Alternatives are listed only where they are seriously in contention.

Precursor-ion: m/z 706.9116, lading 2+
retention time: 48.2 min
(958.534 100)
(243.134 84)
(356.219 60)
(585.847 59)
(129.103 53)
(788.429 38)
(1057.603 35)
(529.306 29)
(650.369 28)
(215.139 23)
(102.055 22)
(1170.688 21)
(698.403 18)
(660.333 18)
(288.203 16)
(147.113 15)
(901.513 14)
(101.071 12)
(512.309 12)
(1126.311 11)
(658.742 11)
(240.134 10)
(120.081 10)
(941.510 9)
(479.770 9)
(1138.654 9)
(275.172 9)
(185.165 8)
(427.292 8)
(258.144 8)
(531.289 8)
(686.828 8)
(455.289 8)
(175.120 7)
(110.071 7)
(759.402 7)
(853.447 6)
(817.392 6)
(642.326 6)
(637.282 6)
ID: IELVGIKEQQQK
Match confidence: very high
Monoisotopic mass: 1411.8035 Da
Mass error: +3.7 ppm
Matched intensity: 86%
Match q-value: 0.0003
Neutral mass: 1411.809 Da
Residues whose order the peaks leave open: none
Peaks accounted for:
101.071 imm(Q)
102.055 imm(E)
129.103 y1-H2O+
147.113 y1+
215.139 a2+
243.134 b2+
258.144 y2-NH3+
275.172 y2+
356.219 b3+
427.292 a4+
455.289 b4+
479.770 y8++
512.309 b5+
529.306 y9++
531.289 y4+
585.847 y10++
642.326 y5-H2O+
650.369 y11++
660.333 y5+
698.403 prec-NH3++
788.429 y6+
901.513 y7+
941.510 y8-NH3+
958.534 y8+
1057.603 y9+
1138.654 b10+
1170.688 y10+

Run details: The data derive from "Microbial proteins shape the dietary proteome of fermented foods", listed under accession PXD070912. Sample conditions: material: tempeh; extract: SDS lysate, S-Trap tryptic peptides. The protease here was trypsin. The spectra come from Orbitrap Exploris 480, and fragmentation was by HCD.